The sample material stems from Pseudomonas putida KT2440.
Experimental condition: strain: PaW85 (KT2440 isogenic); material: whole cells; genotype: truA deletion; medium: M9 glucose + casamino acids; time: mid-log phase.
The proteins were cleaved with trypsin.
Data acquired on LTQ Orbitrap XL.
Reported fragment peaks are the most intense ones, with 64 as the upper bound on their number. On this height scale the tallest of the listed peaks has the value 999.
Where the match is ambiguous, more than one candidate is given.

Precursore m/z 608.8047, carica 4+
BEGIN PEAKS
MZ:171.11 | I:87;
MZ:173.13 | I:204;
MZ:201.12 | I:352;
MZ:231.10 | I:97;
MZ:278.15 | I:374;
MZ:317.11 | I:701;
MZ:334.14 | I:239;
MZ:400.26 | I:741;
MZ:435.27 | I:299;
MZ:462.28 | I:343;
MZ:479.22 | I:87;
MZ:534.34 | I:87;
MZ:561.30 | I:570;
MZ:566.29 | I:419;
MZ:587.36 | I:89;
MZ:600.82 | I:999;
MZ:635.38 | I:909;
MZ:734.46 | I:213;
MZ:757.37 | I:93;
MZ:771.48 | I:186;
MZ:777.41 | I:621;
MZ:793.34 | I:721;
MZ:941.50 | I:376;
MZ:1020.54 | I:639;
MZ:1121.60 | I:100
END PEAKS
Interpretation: MC[Carbamidomethyl]ATGHRPIC[Carbamidomethyl]QDTGIVTVFIR
Match confidence: 90%
Mods: carbamidomethylation on C2 and carbamidomethylation on C10
Precursor mass error: -1.1 ppm
Explained intensity: 23%
Bond coverage: 5 of 20
Protein match: Fumarate hydratase class I (PP_0897, Q88PF3)
Residues: 57-77
Species: Pseudomonas putida
Neutral mass: 2431.190 Da
Annotation: {"y(3)": 435.27, "y(4)": 534.34, "y(5)": 635.38, "y(6)": 734.46, "b(14)^2+": 793.34}